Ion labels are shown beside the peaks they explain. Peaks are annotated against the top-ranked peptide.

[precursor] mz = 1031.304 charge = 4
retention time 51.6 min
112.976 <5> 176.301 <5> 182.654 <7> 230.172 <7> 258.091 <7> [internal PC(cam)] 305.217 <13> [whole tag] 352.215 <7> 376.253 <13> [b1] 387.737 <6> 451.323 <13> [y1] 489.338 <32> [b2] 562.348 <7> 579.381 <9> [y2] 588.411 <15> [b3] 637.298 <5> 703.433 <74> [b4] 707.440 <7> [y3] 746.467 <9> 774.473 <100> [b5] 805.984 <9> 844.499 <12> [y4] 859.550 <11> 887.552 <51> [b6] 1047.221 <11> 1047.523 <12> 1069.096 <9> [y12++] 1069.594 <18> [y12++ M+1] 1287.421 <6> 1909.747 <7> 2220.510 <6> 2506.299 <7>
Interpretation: (tmtpro)-AIVDALPPPC(cam)ESAC(cam)SLPTDVDK(tmtpro)WFHQQK(tmtpro), probability 0.90
Mods: a TMTpro tag on the N-terminus, carbamidomethylation on C10, carbamidomethylation on C14, a TMTpro tag on K22 and a TMTpro tag on K28
Formula: C166[13C]21H292N40[15N]6O53S2
Share of listed intensity explained: 74%
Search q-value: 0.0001
Protein match: Inorganic pyrophosphatase (Ppa1, Q9D819)
Residues: 261-288
Species: Mus musculus
Observed mass: 4121.187 Da

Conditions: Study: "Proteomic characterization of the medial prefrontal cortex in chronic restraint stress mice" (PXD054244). This one is from Mus musculus. Recorded for this sample: material: medial prefrontal cortex. The sample was digested using trypsin. Data were collected on Orbitrap Fusion Lumos.